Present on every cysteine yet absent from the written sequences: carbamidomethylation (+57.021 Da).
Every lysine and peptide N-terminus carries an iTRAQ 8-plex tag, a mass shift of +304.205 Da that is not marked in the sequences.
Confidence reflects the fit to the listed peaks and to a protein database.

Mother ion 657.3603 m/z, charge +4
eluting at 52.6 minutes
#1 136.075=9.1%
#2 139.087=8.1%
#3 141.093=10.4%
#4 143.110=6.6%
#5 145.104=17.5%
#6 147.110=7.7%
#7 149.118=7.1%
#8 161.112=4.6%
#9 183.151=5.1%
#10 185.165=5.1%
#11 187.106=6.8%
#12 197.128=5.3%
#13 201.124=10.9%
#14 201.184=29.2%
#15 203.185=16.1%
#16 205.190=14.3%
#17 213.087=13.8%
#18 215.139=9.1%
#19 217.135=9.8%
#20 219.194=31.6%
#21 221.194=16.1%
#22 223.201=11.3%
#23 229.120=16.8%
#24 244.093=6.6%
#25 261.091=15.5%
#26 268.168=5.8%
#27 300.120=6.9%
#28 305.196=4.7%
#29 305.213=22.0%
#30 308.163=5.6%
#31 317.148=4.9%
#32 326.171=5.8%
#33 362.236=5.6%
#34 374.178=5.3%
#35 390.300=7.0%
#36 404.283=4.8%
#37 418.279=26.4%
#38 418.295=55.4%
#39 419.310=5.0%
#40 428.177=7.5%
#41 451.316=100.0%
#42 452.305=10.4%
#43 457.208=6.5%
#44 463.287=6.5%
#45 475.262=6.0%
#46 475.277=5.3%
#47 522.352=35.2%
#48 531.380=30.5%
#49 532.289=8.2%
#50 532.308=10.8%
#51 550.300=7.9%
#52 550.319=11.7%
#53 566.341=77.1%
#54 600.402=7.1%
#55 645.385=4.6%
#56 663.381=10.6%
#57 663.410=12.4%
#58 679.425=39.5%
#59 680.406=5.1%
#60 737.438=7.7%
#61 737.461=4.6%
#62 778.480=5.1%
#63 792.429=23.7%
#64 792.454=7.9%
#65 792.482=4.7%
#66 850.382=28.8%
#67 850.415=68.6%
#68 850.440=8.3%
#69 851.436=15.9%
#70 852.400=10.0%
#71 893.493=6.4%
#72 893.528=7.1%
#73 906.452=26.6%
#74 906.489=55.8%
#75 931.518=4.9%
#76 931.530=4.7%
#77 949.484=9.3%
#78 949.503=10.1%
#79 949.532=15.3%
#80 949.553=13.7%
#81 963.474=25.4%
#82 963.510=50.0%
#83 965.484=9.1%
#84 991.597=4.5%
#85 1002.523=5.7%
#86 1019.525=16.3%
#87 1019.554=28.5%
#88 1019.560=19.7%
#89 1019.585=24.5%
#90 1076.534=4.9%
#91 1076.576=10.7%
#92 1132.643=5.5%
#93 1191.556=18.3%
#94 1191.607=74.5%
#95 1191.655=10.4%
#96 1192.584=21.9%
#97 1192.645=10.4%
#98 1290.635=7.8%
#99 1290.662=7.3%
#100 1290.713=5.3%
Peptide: GTSLENLIMEITAPDSQAK - 99%
Theoretical neutral mass: 2625.4145 Da | Error: -0.9 ppm | Explained intensity: 24% | Bond coverage: 12 of 18 | Protein's organism: Felis catus
Identified fragments:
300.120,internal PDS
305.213,tag ion
362.236,b1
428.177,internal PDSQ
451.316,y1
463.287,b2
475.262,y6++
522.352,y2
532.308,b3-H2O
550.319,b3
645.385,b4-H2O
663.410,b4
737.438,y4
792.429,b5
906.489,b6
931.518,y6-H2O
949.532,y6
1002.523,b7-NH3
1019.560,b7
1132.643,b8

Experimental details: Organism of origin: Felis catus. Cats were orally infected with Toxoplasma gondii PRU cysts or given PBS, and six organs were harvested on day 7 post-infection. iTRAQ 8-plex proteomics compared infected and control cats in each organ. The protein sample was treated with trypsin for digestion. Acquisition instrument: TripleTOF 5600.